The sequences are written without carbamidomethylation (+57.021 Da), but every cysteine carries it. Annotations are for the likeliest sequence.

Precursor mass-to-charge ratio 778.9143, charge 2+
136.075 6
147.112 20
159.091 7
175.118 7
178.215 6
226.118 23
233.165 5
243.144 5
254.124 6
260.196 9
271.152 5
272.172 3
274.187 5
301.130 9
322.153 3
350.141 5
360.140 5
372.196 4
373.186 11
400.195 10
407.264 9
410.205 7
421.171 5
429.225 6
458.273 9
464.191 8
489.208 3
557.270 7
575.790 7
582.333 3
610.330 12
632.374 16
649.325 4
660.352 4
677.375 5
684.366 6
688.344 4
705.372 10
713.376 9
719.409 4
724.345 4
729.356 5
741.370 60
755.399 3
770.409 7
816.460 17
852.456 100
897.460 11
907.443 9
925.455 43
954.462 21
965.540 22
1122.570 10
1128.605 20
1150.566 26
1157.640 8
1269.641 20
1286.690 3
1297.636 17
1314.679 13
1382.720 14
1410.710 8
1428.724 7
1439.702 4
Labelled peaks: 741.370 b6+; 925.455 b8+; 1150.566 b10+; 226.118 internal PQ; 1269.641 y11-NH3+; 147.112 y1+; 1297.636 b11+; 816.460 y7+; 632.374 y5+; 1382.720 a12+; 610.330 b5+; 373.186 internal PQF; 897.460 a8+; 400.195 b3+; 1122.570 a10+; 713.376 y12-NH3++; 907.443 b8-H2O+; 407.264 y3+; 260.196 y2+; 1410.710 b12+; 1157.640 y10+; 770.409 precursor-NH3++; 557.270 internal PSPQF; 410.205 internal PSPQ; 575.790 b10++; 254.124 b2-NH3+; 271.152 b2+; 649.325 b11++; 719.409 y6+; 724.345 b6-NH3+; 372.196 a3+; 1286.690 y11+; 582.333 a5+
Interpretation: NREPLMPSPQFIK
How sure: 99%
Modifications: none; Elemental formula: C70H113N19O19S; Error: -2.6 ppm; Matched intensity: 57%; Protein: Mitochondrial import receptor subunit TOM70 (TOMM70, O94826); Location: 246-258; Taxon: Homo sapiens; Precursor neutral mass: 1555.814 Da

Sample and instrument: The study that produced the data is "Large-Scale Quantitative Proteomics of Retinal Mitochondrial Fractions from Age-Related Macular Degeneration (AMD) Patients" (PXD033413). Derived from Homo sapiens. Sample conditions: material: retinal pigment epithelium, organelle-enriched fraction; clinical group: early AMD (Minnesota Grading System stage 2). Peptides were produced with trypsin as the protease. The mass spectrometer was Orbitrap Fusion Lumos.